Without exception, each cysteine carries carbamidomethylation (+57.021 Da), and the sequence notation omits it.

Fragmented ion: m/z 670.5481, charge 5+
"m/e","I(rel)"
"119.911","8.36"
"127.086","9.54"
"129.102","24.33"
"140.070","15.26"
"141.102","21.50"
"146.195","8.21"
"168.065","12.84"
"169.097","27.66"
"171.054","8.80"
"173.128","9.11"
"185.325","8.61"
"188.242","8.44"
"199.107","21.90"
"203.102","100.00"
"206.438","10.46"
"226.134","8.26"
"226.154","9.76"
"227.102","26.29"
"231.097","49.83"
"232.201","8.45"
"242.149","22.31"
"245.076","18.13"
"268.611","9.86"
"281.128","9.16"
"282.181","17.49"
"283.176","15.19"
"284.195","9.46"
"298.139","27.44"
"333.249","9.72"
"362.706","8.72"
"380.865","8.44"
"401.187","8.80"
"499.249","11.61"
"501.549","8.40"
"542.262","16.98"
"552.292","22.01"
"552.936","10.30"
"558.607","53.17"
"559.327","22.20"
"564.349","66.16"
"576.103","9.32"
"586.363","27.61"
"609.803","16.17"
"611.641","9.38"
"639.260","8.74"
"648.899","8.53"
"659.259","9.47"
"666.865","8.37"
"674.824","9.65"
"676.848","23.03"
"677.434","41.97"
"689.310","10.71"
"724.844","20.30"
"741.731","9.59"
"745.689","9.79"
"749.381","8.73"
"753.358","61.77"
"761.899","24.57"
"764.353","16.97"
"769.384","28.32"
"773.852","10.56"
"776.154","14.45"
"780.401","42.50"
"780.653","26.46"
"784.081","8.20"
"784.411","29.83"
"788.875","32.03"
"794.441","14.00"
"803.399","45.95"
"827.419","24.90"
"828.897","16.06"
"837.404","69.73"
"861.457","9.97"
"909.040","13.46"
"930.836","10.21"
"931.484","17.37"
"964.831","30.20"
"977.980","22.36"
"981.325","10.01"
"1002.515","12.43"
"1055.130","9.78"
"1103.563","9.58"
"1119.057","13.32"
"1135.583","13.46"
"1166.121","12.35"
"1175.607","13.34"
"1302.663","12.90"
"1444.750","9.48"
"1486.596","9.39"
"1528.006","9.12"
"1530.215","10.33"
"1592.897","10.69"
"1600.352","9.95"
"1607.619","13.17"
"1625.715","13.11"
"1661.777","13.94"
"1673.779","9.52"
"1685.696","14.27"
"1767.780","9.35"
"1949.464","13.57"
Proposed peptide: TEPEAMLQVLGPKPALPAGTEDTAKEDAANRK
Estimated probability: 0.99
Also possible: none close
Molecular formula: C143H238N40O50S | Calculated mass: 3347.7031 Da | Source protein: Gelsolin (GSN, P06396) | Precursor neutral mass: 3347.704 Da
Peak annotations: 559.327: y(5)+, 803.399: y(7)+, 931.484: y(8)+, 1002.515: y(9)+, 1103.563: y(10)+, 552.292: y(10)++, 609.803: y(11)++, 724.844: y(13)++, 753.358: y(14)++, 788.875: y(15)++, 1673.779: y(16)+, 837.404: y(16)++, 558.607: y(16)+++, 977.980: y(19)++, 1119.057: y(22)++, 1175.607: y(23)++, 784.081: y(23)+++, 964.831: y(28)+++, 231.097: b(2)+, 659.259: b(6)+, 129.102: y(1)-H2O+, 828.897: y(16)-NH3++, 203.102: a(2)+, 282.181: int PAL, 283.176: int GPK, 298.139: int PEA, 542.262: int PEAML

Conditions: Species of origin: Homo sapiens. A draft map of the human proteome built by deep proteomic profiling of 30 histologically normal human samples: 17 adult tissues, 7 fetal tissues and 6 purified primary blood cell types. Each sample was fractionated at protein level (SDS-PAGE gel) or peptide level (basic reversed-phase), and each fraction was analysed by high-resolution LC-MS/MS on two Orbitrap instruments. Experimental condition: clinical group: histologically normal; time: adult; material: spinal cord; extract: basic reversed-phase peptide fractionation; method: basic reversed-phase fractionation, LTQ Orbitrap Elite; fraction: 15. Fragmentation | HCD.